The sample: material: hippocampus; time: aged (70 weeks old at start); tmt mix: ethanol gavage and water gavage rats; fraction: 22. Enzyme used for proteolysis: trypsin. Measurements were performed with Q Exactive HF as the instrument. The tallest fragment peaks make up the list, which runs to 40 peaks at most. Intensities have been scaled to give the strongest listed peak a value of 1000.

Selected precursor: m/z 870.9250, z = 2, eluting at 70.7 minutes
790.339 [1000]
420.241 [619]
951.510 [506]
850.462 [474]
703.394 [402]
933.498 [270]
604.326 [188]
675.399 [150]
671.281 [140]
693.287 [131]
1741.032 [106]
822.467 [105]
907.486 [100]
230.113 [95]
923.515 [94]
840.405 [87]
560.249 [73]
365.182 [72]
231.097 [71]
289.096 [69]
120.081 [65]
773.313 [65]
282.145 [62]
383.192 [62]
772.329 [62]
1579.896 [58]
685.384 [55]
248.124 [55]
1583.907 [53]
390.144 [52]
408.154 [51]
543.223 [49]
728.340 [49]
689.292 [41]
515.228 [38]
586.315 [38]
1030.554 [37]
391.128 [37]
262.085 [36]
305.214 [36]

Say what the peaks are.
mz,ion
120.08,immonium F
230.11,y(2)-H2O
231.10,y(2)-NH3
248.12,y(2)
262.09,TC(cam) internal
282.15,PPS internal
289.10,C(cam)Q internal
305.21,tag ion
383.19,TPPS internal
390.14,y(3)-H2O
391.13,y(3)-NH3
408.15,y(3)
420.24,b(1)
543.22,PPSTC(cam) internal
586.32,b(3)-H2O
604.33,b(3)
671.28,PPSTC(cam)Q internal
675.40,a(4)
685.38,b(4)-H2O
693.29,y(6)
703.39,b(4)
772.33,y(7)-H2O
773.31,y(7)-NH3
790.34,y(7)
822.47,a(5)
850.46,b(5)
923.52,a(6)
933.50,b(6)-H2O
951.51,b(6)
1030.55,b(7)-H2O

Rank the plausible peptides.
1. (tmtpro)-DPSVFTPPSTC(cam)QT: 0.99

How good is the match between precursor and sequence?
The calculated value is m/z 870.9253, and the resulting error is -0.4 ppm.

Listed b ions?
b1, b3, b4, b5 and b6.

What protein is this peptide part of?
Mammalian ependymin-related protein 1 (Epdr1, Q5XII0), residues 200 to 212.

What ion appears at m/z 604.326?
The ion b(3) accounts for m/z 604.326: the first 3 residues (DPS), charge 1+.